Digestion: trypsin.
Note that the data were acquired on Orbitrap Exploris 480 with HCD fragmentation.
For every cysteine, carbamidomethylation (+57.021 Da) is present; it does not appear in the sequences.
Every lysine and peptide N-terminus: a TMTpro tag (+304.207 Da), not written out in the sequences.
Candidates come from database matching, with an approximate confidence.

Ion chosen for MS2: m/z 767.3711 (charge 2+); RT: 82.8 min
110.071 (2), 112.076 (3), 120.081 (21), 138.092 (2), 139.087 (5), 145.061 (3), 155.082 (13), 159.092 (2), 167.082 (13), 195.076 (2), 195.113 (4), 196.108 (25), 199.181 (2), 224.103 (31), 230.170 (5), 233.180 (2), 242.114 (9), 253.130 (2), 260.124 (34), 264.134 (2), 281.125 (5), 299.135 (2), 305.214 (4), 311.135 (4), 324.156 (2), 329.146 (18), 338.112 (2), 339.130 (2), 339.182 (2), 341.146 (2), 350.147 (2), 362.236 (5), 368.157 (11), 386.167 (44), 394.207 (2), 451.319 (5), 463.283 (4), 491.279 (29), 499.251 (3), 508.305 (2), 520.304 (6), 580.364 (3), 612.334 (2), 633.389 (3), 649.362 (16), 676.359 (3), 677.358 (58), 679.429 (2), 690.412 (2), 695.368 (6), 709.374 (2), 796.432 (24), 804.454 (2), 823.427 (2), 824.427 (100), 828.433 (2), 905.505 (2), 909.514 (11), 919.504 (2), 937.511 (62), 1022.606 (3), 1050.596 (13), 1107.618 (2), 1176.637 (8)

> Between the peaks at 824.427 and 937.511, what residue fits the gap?
The gap equals 113.084 and corresponds to leucine or isoleucine (L/I), which has a residue mass of 113.084.

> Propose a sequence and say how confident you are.
GEWFLLGS[+79.9663]PGS
Certainty: very strong

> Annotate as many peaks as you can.
y3+ (260.124); b1+ (362.236); b2+ (491.279); b3+ (677.358); b4+ (824.427); b5+ (937.511); b6+ (1050.596); b7+ (1107.618); y2-H2O+ (145.061); y3-H2O+ (242.114); y4-H3PO4+ (329.146); y5-H3PO4+ (386.167); y6-H3PO4+ (499.251); y7-H3PO4+ (612.334); b5-H2O+ (919.504); b8-H3PO4+ (1176.637); a2+ (463.283); a3+ (649.362); a4+ (796.432); a5+ (909.514); a6+ (1022.606); internal PG (155.082); internal LGS[+79.9663] (338.112); F immonium (120.081); W immonium (159.092); intact tag (305.214)

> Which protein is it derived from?
MMS19 nucleotide excision repair protein homolog (MMS19, Q96T76), residues 1020 to 1030.

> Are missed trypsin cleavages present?
No missed sites.

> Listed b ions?
b1, b2, b3, b4, b5, b6 and b7.

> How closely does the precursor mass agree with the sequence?
The expected m/z is 767.3691, making the error +2.6 ppm.